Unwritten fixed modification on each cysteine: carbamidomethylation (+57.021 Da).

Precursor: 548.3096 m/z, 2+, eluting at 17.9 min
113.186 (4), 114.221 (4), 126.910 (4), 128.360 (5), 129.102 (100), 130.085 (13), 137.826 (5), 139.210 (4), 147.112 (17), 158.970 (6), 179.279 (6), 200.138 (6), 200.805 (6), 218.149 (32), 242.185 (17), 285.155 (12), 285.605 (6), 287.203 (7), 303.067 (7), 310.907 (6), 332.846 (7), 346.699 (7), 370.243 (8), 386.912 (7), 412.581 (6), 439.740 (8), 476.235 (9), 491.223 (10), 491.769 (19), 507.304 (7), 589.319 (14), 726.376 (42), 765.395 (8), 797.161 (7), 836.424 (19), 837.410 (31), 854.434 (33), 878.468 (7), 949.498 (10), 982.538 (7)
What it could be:
- IKQHIEEAK, probability 0.99
Elemental formula: C48H82N14O15
Calculated monoisotopic mass: 1094.6084 Da
Precursor error: -3.4 ppm
Share of listed intensity explained: 75%
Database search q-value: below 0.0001
Protein: Phenylalanine--tRNA ligase alpha subunit (pheS, A5FLW1)
Organism: Flavobacterium johnsoniae
Precursor neutral mass: 1094.605 Da
Peak assignments: y1+ = 147.112 | y2+ = 218.149 | y4+ = 476.235 | y5+ = 589.319 | y6+ = 726.376 | y7+ = 854.434 | y8+ = 982.538 | y8++ = 491.769 | b2+ = 242.185 | b3+ = 370.243 | b4+ = 507.304 | b7+ = 878.468 | b7++ = 439.740 | b8+ = 949.498 | y1-H2O+ = 129.102 | y1-NH3+ = 130.085 | y2-H2O+ = 200.138 | y7-H2O+ = 836.424 | y7-NH3+ = 837.410

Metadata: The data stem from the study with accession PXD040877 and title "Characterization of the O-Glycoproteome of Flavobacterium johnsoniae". The sample under study is from Flavobacterium johnsoniae UW101. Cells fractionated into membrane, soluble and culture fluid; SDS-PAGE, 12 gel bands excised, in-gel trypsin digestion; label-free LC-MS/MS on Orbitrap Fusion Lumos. The sample: strain: UW101; extract: SDS-PAGE gel bands, trypsin digest. Protein digestion was performed with trypsin. Recorded on Orbitrap Fusion Lumos.